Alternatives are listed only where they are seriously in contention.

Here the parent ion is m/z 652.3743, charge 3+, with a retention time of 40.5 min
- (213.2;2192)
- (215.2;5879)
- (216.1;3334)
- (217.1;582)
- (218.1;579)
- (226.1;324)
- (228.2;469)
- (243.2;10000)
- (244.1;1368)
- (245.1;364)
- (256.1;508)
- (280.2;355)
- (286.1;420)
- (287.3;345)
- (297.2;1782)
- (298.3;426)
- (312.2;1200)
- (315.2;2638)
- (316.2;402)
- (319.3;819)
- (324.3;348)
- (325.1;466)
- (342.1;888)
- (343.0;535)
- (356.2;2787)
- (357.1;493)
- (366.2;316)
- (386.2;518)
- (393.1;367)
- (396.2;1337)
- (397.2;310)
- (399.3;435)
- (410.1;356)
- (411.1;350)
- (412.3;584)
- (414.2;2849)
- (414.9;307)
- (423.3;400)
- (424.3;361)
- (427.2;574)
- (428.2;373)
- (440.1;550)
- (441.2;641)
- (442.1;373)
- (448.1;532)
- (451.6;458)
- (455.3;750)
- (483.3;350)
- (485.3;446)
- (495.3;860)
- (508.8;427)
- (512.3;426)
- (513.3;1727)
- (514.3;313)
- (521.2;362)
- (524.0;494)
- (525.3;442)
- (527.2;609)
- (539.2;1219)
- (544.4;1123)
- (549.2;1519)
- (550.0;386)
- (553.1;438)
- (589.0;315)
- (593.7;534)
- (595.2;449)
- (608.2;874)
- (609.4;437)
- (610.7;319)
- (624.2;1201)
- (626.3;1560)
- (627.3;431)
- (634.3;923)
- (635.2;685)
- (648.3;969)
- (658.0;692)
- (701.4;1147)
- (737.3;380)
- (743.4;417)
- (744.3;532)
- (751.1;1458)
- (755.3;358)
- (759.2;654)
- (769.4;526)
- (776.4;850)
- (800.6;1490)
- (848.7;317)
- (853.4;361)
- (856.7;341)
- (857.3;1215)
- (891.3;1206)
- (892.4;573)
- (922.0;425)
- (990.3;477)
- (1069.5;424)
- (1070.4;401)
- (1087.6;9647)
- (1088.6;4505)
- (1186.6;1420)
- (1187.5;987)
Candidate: IEIVVSKVPVDQVTETAK 0.99
Theoretical neutral mass: 1954.0987 Da | Mass error: +1.2 ppm | Matched intensity: 50% | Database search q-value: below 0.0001 | Protein: Nitrogen regulatory PII-like protein (nrgB, Q07428) | Residues: 65-82 | Protein's organism: Bacillus subtilis | Neutral mass: 1954.101 Da | Order not shown by the fragments: I1-E2, P9-V10, T16-K18
Explained peaks:
| m/z | ion |
|---|---|
| 319.3 | y_3 |
| 448.1 | y_4 |
| 549.2 | y_5 |
| 648.3 | y_6 |
| 776.4 | y_7 |
| 891.3 | y_8 |
| 1087.6 | y_10 |
| 544.4 | y_10++ |
| 1186.6 | y_11 |
| 658.0 | y_12++ |
| 701.4 | y_13++ |
| 751.1 | y_14++ |
| 800.6 | y_15++ |
| 857.3 | y_16++ |
| 243.2 | b_2 |
| 356.2 | b_3 |
| 455.3 | b_4 |
| 769.4 | b_7 |
| 215.2 | a_2 |
| 357.1 | b_3 iso1 |
| 550.0 | y_5 iso1 |
| 892.4 | y_8 iso1 |
| 1088.6 | y_10 iso1 |
| 1187.5 | y_11 iso1 |

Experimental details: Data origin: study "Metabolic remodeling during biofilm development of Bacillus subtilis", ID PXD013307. The sample was taken from Bacillus subtilis subsp. subtilis NCIB 3610 = ATCC 6051 = DSM 10. Recorded for this sample: strain: NCIB 3610; material: pellicle biofilm cells; time: 32 h. The enzyme used for digestion was trypsin. The peptide ions were fragmented by HCD. Low-resolution MS/MS; allow 0.5 m/z on fragment masses.